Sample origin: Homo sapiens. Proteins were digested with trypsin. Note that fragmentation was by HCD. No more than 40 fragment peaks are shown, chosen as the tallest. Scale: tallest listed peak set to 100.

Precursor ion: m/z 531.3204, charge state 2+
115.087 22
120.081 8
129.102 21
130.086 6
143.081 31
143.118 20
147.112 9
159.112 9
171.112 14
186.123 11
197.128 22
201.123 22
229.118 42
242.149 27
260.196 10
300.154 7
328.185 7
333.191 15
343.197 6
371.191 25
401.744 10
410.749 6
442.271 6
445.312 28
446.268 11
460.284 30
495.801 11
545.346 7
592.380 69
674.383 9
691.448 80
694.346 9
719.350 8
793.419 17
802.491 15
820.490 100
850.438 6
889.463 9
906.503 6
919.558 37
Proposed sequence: AAVEVFGKLK
Match probability: 99%
Alternative assignments: none close
Error: -1.7 ppm
Backbone bonds with an ion: 8 of 9
Protein: HAUS augmin-like complex subunit 7 (HAUS7, Q99871)
Position in protein: 27-36
Taxon: Homo sapiens
Neutral mass: 1060.626 Da
Stretches of unproven order: G7-K8
Peak assignments: 115.087 (a2+); 120.081 (F immonium); 129.102 (y1-H2O+); 130.086 (y1-NH3+); 143.081 (b2+); 143.118 (int(AV-CO)); 147.112 (y1+); 171.112 (int(AV)); 186.123 (int(GK)); 201.123 (int(VE-CO)); 229.118 (int(VE)); 242.149 (b3+); 260.196 (y2+); 300.154 (int(AVE)); 328.185 (int(VEV)); 333.191 (int(FGK)); 343.197 (a4+); 371.191 (b4+); 401.744 (y7-H2O++); 410.749 (y7++); 445.312 (y4+); 460.284 (y8++); 495.801 (y9++); 592.380 (y5+); 691.448 (y6+); 820.490 (y7+); 919.558 (y8+)